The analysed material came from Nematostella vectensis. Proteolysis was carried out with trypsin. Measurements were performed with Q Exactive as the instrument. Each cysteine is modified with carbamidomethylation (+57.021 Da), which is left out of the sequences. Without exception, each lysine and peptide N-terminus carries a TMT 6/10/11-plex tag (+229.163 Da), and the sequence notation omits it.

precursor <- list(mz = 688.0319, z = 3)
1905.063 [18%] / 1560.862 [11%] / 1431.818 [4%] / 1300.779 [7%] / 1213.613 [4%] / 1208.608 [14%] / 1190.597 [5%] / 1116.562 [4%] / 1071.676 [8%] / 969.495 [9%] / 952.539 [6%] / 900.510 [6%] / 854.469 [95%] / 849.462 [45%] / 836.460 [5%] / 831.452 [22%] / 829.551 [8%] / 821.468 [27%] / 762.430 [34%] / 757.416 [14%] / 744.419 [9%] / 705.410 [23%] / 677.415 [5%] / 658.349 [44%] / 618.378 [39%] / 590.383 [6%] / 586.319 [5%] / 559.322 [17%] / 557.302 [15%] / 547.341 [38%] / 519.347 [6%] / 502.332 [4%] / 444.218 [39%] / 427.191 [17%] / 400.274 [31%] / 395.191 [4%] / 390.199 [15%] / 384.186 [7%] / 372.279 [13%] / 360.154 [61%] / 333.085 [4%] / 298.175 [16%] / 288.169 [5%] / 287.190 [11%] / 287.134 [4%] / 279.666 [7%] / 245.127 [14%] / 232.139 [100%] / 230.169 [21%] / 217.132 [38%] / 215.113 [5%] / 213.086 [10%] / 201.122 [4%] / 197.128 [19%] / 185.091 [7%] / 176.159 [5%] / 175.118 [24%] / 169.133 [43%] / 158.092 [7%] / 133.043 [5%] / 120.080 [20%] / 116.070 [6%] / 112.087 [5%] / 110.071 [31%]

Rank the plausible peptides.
{"GIFASGSPFDPVTLPDGR": "almost certain"}

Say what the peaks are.
175.118,y(1)
232.139,y(2)
444.218,y(4)
557.302,y(5)
658.349,y(6)
757.416,y(7)
854.469,y(8)
969.495,y(9)
1116.562,y(10)
1213.613,y(11)
287.190,b(1)
400.274,b(2)
547.341,b(3)
618.378,b(4)
705.410,b(5)
762.430,b(6)
849.462,b(7)
1208.608,b(10)
158.092,y(1)-NH3
215.113,y(2)-NH3
427.191,y(4)-NH3
836.460,y(8)-H2O
744.419,b(6)-H2O
831.452,b(7)-H2O
1190.597,b(10)-H2O
372.279,a(2)
519.347,a(3)
590.383,a(4)
677.415,a(5)
821.468,a(7)
169.133,internal-PV-CO
185.091,internal-SP
197.128,internal-PV
201.122,internal-VT
213.086,internal-DP
217.132,internal-PF-CO
245.127,internal-PF
298.175,internal-PVT
360.154,internal-PFD
112.087,imm(R-NH3)
120.080,imm(F)
230.169,tag ion

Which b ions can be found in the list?
b1, b2, b3, b4, b5, b6, b7 and b10.